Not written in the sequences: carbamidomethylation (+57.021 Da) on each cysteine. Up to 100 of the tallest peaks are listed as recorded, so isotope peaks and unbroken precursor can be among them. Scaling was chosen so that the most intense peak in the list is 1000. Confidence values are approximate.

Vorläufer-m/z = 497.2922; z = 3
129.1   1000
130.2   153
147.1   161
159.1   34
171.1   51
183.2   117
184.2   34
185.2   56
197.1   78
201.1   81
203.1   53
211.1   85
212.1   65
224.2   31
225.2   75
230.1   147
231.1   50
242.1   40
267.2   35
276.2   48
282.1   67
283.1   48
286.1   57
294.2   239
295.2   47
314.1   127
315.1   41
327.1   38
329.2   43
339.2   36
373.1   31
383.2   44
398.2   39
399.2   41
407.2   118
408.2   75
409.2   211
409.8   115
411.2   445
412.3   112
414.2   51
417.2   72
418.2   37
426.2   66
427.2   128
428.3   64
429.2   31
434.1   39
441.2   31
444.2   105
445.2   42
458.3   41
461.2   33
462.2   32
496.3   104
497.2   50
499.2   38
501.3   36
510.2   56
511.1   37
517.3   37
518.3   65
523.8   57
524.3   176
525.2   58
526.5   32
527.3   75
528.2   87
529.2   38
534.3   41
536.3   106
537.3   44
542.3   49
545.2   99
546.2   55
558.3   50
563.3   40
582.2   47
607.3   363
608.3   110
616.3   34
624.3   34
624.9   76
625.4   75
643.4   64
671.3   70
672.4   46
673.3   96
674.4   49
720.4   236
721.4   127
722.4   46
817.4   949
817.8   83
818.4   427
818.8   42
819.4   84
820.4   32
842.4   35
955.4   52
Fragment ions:
m/z 147.1: y1
m/z 294.2: y2
m/z 407.2: y3
m/z 536.3: y4
m/z 607.3: y5
m/z 720.4: y6
m/z 817.4: y7
m/z 409.2: y7++
m/z 524.3: y9++
m/z 242.1: b2
m/z 329.2: b3
m/z 444.2: b4
m/z 545.2: b5
m/z 673.3: b6
m/z 542.3: b10++
m/z 129.1: y1-H2O
m/z 518.3: y4-H2O
m/z 224.2: b2-H2O
m/z 426.2: b4-H2O
m/z 427.2: b4-NH3
m/z 527.3: b5-H2O
m/z 528.2: b5-NH3
m/z 445.2: b4 13C
m/z 529.2: b5-NH3 13C
m/z 537.3: y4 13C
m/z 608.3: y5 13C
m/z 674.4: b6 13C
m/z 721.4: y6 13C
Proposed peptide: KLSDTKPLAEIFK (very strong, 99%)
Formula: C69H116N16O20 | Theoretical neutral mass: 1488.8552 Da | Precursor mass error: -0.3 ppm | Explained intensity: 50% | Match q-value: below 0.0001 | From protein: UDP-glucose 4-epimerase (Tery_4630, Q10VX2) | Location: 74-86 | Protein's organism: Trichodesmium erythraeum | Neutral mass: 1488.855 Da | Order not shown by the fragments: K1-L2

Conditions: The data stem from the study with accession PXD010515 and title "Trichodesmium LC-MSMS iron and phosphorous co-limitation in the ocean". Origin (species): Trichodesmium erythraeum IMS101. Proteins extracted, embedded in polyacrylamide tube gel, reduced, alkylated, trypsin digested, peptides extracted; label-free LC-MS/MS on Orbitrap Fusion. Recorded for this sample: strain: IMS101. Cleavage enzyme: trypsin. The instrument in this experiment was Orbitrap Fusion. Low-resolution MS/MS; allow 0.5 m/z on fragment masses.